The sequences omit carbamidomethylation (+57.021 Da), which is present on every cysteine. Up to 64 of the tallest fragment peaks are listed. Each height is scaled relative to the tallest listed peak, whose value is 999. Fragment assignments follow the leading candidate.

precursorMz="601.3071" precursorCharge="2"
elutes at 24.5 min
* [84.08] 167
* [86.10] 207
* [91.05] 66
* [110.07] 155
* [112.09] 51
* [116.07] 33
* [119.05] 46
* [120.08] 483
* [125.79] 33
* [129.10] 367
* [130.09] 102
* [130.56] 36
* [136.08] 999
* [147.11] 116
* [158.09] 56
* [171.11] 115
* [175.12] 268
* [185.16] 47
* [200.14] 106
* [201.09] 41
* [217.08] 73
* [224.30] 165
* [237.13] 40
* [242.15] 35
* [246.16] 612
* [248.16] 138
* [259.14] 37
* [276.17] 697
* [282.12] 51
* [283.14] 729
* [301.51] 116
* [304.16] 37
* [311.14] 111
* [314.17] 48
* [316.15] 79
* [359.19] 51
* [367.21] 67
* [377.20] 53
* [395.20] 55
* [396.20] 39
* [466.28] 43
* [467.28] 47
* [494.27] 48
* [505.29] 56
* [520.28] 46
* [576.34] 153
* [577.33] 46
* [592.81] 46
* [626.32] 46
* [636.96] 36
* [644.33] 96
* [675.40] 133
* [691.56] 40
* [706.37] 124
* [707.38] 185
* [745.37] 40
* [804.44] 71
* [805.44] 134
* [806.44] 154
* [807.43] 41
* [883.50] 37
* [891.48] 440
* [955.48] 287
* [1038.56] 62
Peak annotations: 147.11 [y1]; 248.16 [y2]; 377.20 [y3]; 505.29 [y4]; 576.34 [y5]; 675.40 [y6]; 804.44 [y7]; 891.48 [y8]; 1038.56 [y9]; 311.14 [b2]; 129.10 [y1-H2O]; 130.09 [y1-NH3]; 359.19 [y3-H2O]; 283.14 [a2]; 200.14 [int(AK)]; 217.08 [int(SE)]; 316.15 [int(SEV)]; 84.08 [imm. K-NH3]; 120.08 [imm. F]; 136.08 [imm. Y]
Proposed peptide: YFSEVAKETK
Posterior probability: 90%
Mods: none
Calculated mass: 1200.6027 Da
Precursor mass error: -2.5 ppm
Cleavages seen: 9 of 9
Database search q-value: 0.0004
Measured neutral mass: 1200.600 Da
Order not shown by the fragments: none
Likely co-fragmented peptide: LGSHVTITDTR [z=2] - 171.11 [b2]; 175.12 [y1]; 276.17 [y2]; 395.20 [b4]; 494.27 [b5]; 706.37 [y6]; 805.44 [y7]

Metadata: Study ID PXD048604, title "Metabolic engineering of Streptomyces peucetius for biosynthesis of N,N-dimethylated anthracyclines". The sample under study is from Streptomyces peucetius subsp. caesius. Proteolytic enzyme: trypsin. Mass spectrometer: Q Exactive HF. Fragmentation method: HCD.